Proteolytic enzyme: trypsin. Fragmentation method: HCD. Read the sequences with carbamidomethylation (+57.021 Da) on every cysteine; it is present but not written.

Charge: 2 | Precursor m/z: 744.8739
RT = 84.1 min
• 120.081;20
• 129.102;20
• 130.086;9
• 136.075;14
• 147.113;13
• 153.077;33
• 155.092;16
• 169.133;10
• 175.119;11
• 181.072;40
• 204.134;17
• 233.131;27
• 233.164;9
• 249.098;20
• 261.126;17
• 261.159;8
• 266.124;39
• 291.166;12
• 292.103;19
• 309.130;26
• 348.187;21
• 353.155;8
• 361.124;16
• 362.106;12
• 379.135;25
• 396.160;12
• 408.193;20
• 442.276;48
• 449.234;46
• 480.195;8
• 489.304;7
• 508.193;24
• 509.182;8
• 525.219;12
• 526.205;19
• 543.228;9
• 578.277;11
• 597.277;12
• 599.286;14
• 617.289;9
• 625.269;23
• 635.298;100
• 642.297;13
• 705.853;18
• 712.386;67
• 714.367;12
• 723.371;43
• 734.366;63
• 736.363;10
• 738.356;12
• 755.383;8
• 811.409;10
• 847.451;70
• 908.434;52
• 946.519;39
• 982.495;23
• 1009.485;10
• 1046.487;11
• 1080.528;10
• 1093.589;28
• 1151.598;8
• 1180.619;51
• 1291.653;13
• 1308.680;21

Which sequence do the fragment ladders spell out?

The precursor ion (m/z 744.8739, charge 2+) has a neutral mass of 1487.733 Da.

From a start of water plus a proton (19.018), the y ions read from the C-terminal end:
y1 147.113: +128.095 = K
y2 204.134: +57.021 = G
y3 291.166: +87.032 = S
y4 348.187: +57.021 = G
y5 449.234: +101.047 = T
y6 578.277: +129.043 = E
y7 635.298: +57.021 = G
y8 734.366: +99.068 = V
y9 847.451: +113.085 = L/I
y10 946.519: +99.068 = V
y11 1093.589: +147.070 = F
y12 1180.619: +87.030 = S
y13 1308.680: +128.061 = Q
Step from the final y ion to the whole peptide (MH+): 180.06 = H with the terminal +43.01

Stepping through the b ions from the N-terminus, beginning from a proton (1.007):
b1 181.072: +180.065 = H with the terminal +43.01
b2 309.130: +128.058 = Q
b3 396.160: +87.030 = S
b4 543.228: +147.068 = F
b5 642.297: +99.069 = V
b6 755.383: +113.086 = L/I

For the matched peptide, [+43.0058]-HQSFVLVGETGSGK, the calculated mass is 1487.737 Da. The mass differences alone cannot distinguish L from I.

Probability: 99%
Identified fragments:
m/z 120.081: imm F
m/z 129.102: y1-H2O
m/z 130.086: y1-NH3
m/z 147.113: y1
m/z 153.077: a1
m/z 181.072: b1
m/z 204.134: y2
m/z 291.166: y3
m/z 292.103: b2-NH3
m/z 309.130: b2
m/z 348.187: y4
m/z 379.135: b3-NH3
m/z 396.160: b3
m/z 449.234: y5
m/z 525.219: b4-H2O
m/z 526.205: b4-NH3
m/z 543.228: b4
m/z 578.277: y6
m/z 617.289: y7-H2O
m/z 625.269: b5-NH3
m/z 635.298: y7
m/z 642.297: b5
m/z 734.366: y8
m/z 736.363: p-NH3^2+
m/z 738.356: b6-NH3
m/z 755.383: b6
m/z 847.451: y9
m/z 946.519: y10
m/z 1093.589: y11
m/z 1180.619: y12
m/z 1291.653: y13-NH3
m/z 1308.680: y13